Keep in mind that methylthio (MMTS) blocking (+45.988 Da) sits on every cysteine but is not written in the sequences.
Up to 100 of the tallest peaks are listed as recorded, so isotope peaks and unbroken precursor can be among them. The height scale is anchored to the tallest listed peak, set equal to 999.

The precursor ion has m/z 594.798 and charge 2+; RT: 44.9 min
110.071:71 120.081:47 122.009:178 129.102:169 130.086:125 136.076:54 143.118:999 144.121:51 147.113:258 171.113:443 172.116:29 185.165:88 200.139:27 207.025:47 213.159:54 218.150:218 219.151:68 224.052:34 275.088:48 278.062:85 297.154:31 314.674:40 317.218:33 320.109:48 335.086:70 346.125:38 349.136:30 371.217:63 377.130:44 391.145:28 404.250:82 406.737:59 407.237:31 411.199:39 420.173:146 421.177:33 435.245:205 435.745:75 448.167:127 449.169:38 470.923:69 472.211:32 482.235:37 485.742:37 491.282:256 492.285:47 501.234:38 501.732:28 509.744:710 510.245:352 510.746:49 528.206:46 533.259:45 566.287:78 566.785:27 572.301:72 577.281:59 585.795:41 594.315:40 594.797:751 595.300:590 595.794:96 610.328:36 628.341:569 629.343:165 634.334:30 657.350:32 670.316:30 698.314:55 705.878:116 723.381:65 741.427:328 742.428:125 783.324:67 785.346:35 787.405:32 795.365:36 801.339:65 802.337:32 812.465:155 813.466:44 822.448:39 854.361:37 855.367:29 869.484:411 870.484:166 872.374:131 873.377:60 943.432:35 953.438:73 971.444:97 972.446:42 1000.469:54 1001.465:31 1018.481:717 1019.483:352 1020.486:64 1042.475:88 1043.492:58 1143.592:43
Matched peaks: 147.113 [y(1)], 218.150 [y(2)], 317.218 [y(3)], 404.250 [y(4)], 491.282 [y(5)], 628.341 [y(6)], 314.674 [y(6)(2+)], 741.427 [y(7)], 371.217 [y(7)(2+)], 812.465 [y(8)], 406.737 [y(8)(2+)], 869.484 [y(9)], 435.245 [y(9)(2+)], 1018.481 [y(10)], 509.744 [y(10)(2+)], 566.287 [y(11)(2+)], 171.113 [b(2)], 320.109 [b(3)], 377.130 [b(4)], 448.167 [b(5)], 698.314 [b(7)], 785.346 [b(8)], 872.374 [b(9)], 971.444 [b(10)], 1042.475 [b(11)], 129.102 [y(1)-H2O], 130.086 [y(1)-NH3], 200.139 [y(2)-H2O], 610.328 [y(6)-H2O], 1000.469 [y(10)-H2O], 501.234 [y(10)-NH3(2+)], 854.361 [b(9)-H2O], 953.438 [b(10)-H2O], 143.118 [a(2)], 349.136 [a(4)], 420.173 [a(5)], 670.316 [a(7)], 585.795 [prec-H2O(2+)], 594.797 [prec(2+)], 207.025 [internal-CG], 278.062 [internal-CGA], 391.145 [internal-LCGA], 411.199 [internal-HSSV], 110.071 [immonium H], 144.121 [a(2) iso1], 172.116 [b(2) iso1], 219.151 [y(2) iso1], 407.237 [y(8)(2+) iso1], 421.177 [a(5) iso1], 435.745 [y(9)(2+) iso1], 449.169 [b(5) iso1], 492.285 [y(5) iso1], 501.732 [y(10)-NH3(2+) iso1], 510.245 [y(10)(2+) iso1], 510.746 [y(10)(2+) iso2], 566.785 [y(11)(2+) iso1], 595.300 [prec(2+) iso1], 629.343 [y(6) iso1], 742.428 [y(7) iso1], 813.466 [y(8) iso1], 855.367 [b(9)-H2O iso1], 870.484 [y(9) iso1], 873.377 [b(9) iso1], 972.446 [b(10) iso1], 1001.465 [y(10)-H2O iso1], 1019.483 [y(10) iso1], 1020.486 [y(10) iso2]
Candidates:
* GLCGAIHSSVAK	very high
PTMs: only the fixed ones | Elemental formula: C49H85N15O15S2 | Matched intensity: 85% | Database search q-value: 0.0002 | Neutral mass: 1187.581 Da

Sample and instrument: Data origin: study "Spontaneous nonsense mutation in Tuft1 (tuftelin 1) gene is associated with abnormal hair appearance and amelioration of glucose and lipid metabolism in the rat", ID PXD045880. Sample origin: Rattus norvegicus. The sample: strain: BXH6 recombinant inbred; material: liver; genotype: wild type. Protein cleavage by trypsin. Tandem mass spectra were obtained on Orbitrap Exploris 480 by means of HCD fragmentation.